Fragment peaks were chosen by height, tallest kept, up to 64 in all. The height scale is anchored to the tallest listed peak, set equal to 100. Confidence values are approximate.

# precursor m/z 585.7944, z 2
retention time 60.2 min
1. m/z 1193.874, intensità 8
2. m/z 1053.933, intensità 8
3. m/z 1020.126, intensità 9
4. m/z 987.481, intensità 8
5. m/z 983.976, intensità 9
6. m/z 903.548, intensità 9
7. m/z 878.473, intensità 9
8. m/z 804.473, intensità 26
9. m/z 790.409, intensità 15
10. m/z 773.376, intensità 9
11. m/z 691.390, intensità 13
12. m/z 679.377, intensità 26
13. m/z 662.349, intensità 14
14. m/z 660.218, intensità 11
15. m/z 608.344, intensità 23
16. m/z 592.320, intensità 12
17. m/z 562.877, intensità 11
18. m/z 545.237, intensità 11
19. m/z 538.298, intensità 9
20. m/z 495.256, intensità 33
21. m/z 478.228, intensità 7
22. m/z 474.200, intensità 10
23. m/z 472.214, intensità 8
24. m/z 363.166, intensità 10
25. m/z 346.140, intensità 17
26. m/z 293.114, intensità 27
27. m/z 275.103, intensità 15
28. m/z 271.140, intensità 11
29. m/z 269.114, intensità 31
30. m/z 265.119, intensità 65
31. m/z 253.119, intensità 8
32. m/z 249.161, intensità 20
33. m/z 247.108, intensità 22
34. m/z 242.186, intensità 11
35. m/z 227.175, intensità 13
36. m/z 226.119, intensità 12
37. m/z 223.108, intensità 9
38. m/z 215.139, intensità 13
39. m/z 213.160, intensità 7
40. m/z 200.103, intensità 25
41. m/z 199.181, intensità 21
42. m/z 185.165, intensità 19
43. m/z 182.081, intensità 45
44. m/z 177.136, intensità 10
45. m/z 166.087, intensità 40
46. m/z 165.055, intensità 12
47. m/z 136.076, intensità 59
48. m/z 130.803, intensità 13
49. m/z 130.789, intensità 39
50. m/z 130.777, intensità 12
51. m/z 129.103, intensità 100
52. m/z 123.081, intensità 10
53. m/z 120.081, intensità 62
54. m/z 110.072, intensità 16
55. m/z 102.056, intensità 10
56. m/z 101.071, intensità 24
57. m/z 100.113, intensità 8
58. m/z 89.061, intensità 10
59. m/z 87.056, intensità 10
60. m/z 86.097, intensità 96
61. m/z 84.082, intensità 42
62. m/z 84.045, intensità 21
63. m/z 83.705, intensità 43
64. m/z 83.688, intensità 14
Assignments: y(1) +F 166.087; y(2) +S 253.119; y(4) +KN 495.256; y(5) +L 608.344; y(6) +A 679.377; y(8) +AQ 878.473; b(2) +EY 293.114; y(4)-NH3 478.228; y(6)-NH3 662.349; y(7)-NH3 790.409; b(2)-H2O 275.103; b(3)-H2O 346.140; b(4)-H2O 474.200; b(5)-H2O 545.237; b(9)-H2O 987.481; a(1) 102.056; a(2) 265.119; int AQ 200.103; int LK 242.186; int AQA 271.140; int YAQ 363.166; imm E-H2O 84.045; imm K-NH3 84.082; imm L/I 86.097; imm N 87.056; imm Q 101.071; imm F 120.081; imm Y 136.076
Proposed peptide: EYAQALKNSF
Posterior probability: 99%
Mods: none
Chemical formula: C53H79N13O17
Precursor mass error: +2.2 ppm
Protein: Sterile alpha motif domain-containing protein 9 (SAMD9, Q5K651)
Taxon: Homo sapiens
Neutral mass: 1169.574 Da

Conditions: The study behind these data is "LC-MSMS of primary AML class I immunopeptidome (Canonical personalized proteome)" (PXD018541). The sample is from Homo sapiens. Recorded for this sample: material: leukemic blasts; clinical group: acute myeloid leukemia; extract: MHC class I peptides. No protease was added before measurement. These spectra were measured on Q Exactive HF.